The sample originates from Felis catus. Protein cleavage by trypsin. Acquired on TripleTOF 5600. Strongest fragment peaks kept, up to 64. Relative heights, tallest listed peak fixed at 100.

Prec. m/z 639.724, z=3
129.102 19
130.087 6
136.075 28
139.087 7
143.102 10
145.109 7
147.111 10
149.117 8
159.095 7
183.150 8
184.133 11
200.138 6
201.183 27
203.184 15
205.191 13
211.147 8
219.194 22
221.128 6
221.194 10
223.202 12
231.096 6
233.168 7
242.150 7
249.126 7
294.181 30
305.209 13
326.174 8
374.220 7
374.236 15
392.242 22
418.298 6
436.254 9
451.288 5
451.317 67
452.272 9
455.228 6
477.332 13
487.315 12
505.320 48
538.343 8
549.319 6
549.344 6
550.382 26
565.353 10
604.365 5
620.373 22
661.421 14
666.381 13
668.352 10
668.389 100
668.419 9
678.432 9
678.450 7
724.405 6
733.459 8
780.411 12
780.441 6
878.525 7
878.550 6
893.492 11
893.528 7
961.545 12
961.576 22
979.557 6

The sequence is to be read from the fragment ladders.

The precursor's neutral mass is 1916.150 Da, given m/z 639.724 and charge 3+.

y ladder (C-terminus first), start = water + proton (19.018):
y1 451.317: +432.299 = K(+304.21)
y2 550.382: +99.065 = V
y3 678.450: +128.068 = Q
From the end of the y ladder to the whole peptide (MH+): 1238.71 = an open gap

Stepping through the b ions from the N-terminus, beginning from a proton (1.007):
b1 392.242: +391.235 = S with the terminal +304.21
b2 505.320: +113.078 = L/I
b3 668.389: +163.069 = Y
b5 878.525: +210.136 = a gap that could be L/I + P
b6 979.557: +101.032 = T

Given the precursor mass, the b ion at 979.557 and the y ion at 678.450 break bonds that are 260.16 apart: a gap that could be F + L/I

Result: [iTRAQ8plex]-SLY<210.136>T<260.16>QVK[iTRAQ8plex], incomplete where a mass is shown. L stands for leucine or isoleucine, which have the same mass.

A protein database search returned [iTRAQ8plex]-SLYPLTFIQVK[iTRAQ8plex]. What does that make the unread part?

210.136: PL, 210.137 by calculation
260.16: FI, 260.152 by calculation
The whole peptide comes to 1916.160 Da, against 1916.150 measured.

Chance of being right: 0.99
What each peak is: 136.08 = Imm-Y, 242.15 = IQ internal, 305.21 = cleaved tag, 392.24 = b1+, 451.32 = y1+, 477.33 = a2+, 487.32 = b2-H2O+, 505.32 = b2+, 550.38 = y2+, 661.42 = y3-NH3+, 668.39 = b3+, 678.45 = y3+, 878.53 = b5+, 961.58 = b6-H2O+, 979.56 = b6+